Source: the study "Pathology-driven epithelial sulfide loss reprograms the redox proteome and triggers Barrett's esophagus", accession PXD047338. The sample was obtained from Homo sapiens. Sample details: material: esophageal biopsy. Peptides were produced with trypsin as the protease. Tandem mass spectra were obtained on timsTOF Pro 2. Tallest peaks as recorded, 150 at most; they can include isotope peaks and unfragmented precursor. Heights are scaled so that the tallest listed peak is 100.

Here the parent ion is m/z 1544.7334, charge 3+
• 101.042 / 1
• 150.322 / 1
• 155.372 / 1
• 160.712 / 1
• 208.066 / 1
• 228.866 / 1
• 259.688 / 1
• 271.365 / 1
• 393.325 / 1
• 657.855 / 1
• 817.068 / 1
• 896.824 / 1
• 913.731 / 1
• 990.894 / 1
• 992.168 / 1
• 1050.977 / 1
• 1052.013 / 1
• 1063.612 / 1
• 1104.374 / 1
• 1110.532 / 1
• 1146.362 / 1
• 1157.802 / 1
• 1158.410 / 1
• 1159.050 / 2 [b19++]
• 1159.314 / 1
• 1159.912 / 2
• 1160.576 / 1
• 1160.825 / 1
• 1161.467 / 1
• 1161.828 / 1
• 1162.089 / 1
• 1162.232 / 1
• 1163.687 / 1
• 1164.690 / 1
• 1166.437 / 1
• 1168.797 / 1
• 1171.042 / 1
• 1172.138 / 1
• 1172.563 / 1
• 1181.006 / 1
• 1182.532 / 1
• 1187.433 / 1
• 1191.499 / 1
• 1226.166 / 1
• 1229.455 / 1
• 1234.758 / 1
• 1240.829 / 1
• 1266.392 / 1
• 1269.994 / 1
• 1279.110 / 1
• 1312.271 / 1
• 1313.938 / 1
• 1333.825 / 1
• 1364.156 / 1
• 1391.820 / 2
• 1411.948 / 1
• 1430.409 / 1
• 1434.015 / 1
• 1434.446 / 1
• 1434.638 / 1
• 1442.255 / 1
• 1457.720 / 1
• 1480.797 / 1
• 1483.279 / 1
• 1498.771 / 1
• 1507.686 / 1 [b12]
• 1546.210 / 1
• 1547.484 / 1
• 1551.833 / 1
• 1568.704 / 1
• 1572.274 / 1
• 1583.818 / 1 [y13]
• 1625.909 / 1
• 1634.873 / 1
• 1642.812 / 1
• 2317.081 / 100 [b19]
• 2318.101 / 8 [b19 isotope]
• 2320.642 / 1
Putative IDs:
1. HM[+15.9949]PSEFHLFLDHIASLDYFTKPDYQLIMSVFENSMKER | very weak, 20%
2. HMPSEFHLFLDHIASLDYFTKPDYQLIM[+15.9949]SVFENSMKER | very weak, 20%
3. HMPSEFHLFLDHIASLDYFTKPDYQLIMSVFENSM[+15.9949]KER | very weak, 20%
Same sequence; the site is what is uncertain.